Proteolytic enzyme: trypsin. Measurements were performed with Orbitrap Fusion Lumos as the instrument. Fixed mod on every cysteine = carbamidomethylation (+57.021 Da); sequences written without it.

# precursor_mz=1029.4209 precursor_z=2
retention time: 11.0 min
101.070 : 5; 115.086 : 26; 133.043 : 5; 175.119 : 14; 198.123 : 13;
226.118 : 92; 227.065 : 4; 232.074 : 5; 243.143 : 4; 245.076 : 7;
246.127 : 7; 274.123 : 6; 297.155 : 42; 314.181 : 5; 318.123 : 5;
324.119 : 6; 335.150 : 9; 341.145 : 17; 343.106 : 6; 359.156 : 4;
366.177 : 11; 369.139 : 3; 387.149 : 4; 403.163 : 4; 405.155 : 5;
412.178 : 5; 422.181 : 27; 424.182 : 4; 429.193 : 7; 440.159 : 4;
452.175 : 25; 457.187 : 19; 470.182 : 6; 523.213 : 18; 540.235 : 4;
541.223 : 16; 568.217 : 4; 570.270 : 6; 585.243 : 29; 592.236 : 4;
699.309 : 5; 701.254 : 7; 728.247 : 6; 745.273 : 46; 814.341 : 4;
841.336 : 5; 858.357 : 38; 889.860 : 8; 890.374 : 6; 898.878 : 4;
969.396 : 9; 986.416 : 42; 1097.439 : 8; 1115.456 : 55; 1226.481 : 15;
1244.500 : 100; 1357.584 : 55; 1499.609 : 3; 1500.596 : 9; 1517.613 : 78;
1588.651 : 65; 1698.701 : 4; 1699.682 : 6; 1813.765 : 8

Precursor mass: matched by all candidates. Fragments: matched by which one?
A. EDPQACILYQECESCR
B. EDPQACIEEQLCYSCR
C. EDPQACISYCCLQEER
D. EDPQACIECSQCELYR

EDPQACIEEQLCYSCR, choice B. Count of matched b and y ions: 13 for A, 18 for B, 11 for C and 12 for D.

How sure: almost certain
Ion assignments:
101.070 immonium Q
133.043 immonium C(cam)
175.119 y1
198.123 internal-PQ-CO
226.118 internal-PQ
227.065 b2-H2O
232.074 internal-AC
245.076 b2
246.127 internal-CI-CO
274.123 internal-CI
297.155 internal-PQA
318.123 y2-NH3
324.119 b3-H2O
335.150 y2
341.145 internal-DPQ
369.139 internal-EEQ-H2O
387.149 internal-EEQ
403.163 internal-CIE
405.155 y3-NH3
422.181 y3
452.175 b4-H2O
457.187 internal-PQAC
470.182 b4
523.213 b5-H2O
541.223 b5
568.217 y4-NH3
570.270 internal-PQACI
585.243 y4
699.309 internal-PQACIE
701.254 b6
728.247 y5-NH3
745.273 y5
814.341 b7
841.336 y6-NH3
858.357 y6
898.878 y14-NH3^2
969.396 y7-NH3
986.416 y7
1097.439 y8-H2O
1115.456 y8
1226.481 y9-H2O
1244.500 y9
1357.584 y10
1499.609 y11-H2O
1500.596 y11-NH3
1517.613 y11
1588.651 y12
1698.701 y13-H2O
1699.682 y13-NH3
1813.765 y14